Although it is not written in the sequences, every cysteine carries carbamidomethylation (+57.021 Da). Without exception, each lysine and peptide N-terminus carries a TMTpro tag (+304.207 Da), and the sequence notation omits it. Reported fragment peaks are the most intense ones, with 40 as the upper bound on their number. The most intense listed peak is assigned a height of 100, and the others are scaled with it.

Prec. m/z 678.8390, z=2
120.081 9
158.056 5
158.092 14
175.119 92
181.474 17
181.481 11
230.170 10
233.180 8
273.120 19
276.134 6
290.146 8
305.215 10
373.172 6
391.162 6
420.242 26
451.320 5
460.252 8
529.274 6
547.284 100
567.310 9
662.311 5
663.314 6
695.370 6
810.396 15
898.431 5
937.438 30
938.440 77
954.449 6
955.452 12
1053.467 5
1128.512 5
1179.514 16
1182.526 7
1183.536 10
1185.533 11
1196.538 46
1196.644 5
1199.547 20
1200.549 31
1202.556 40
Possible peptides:
1. DFQDSGLDR (99%)
Mods: only the fixed ones | Theoretical neutral mass: 1355.6642 Da | Precursor error: -0.6 ppm | Matched intensity: 52% | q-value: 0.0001 | Source protein: Tubulin-specific chaperone C (Tbcc, Q8VCN9) | Species: Mus musculus | Precursor neutral mass: 1355.663 Da | Order taken from the database: none
Identified fragments: 120.08 immonium F; 158.09 y1-NH3; 175.12 y1; 273.12 y2-NH3; 276.13 int. FQ; 290.15 y2; 305.22 cleaved tag; 373.17 int. DSGL; 391.16 int. FQD; 420.24 b1; 460.25 y4; 529.27 y5-H2O; 547.28 y5; 567.31 b2; 662.31 y6; 695.37 b3; 810.40 b4; 937.44 y8; 954.45 b6

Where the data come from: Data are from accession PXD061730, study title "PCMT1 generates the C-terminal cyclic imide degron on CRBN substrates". Organisms in this study: Homo sapiens and Mus musculus. Experimental condition: run type: fraction series; material: hippocampus; tmt channels: wild type and Crbn knockout mice (4 each); fraction: 7. Digestion of the proteins employed trypsin. Fragmentation was carried out by HCD, with Orbitrap Eclipse as the instrument.